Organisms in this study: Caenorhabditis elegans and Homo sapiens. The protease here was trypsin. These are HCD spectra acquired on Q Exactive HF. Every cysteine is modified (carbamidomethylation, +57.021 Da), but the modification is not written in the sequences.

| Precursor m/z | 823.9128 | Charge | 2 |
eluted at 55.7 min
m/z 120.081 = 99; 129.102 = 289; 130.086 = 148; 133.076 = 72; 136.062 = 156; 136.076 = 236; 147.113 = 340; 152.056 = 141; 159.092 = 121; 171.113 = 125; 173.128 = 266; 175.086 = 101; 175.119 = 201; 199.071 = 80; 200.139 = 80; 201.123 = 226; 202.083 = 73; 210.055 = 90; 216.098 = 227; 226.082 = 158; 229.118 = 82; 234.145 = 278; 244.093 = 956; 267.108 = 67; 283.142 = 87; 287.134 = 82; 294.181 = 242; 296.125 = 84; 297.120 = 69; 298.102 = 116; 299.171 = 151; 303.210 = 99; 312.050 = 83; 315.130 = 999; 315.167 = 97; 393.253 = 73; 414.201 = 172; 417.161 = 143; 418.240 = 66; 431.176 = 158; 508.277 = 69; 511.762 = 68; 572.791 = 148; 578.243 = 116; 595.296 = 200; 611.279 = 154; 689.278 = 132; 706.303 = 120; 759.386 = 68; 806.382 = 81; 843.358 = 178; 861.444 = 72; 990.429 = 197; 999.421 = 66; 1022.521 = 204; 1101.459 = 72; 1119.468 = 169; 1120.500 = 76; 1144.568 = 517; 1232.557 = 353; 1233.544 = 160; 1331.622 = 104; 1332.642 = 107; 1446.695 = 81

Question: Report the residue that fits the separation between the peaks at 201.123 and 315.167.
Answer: The gap is 114.044, which matches asparagine (N), residue mass 114.043.

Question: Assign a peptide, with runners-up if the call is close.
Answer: TVNSTPWTVQDDRK, probability 0.99

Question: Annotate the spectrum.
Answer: 1144.568 = y9; 147.113 = y1; 129.102 = y1-H2O; 173.128 = a2; 201.123 = b2; 130.086 = y1-NH3; 572.791 = y9²⁺; 159.092 = imm(W); 1332.642 = y11; 303.210 = y2; 315.167 = b3; 1446.695 = y12; 861.444 = y7; 418.240 = y3

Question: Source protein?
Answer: FH2 domain-containing protein (CELE_Y55F3AM.13, Q9N362, Caenorhabditis elegans), residues 152 to 165.

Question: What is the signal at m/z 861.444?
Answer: m/z 861.444 is labelled y7, which refers to the last 7 residues (TVQDDRK), charge 1+.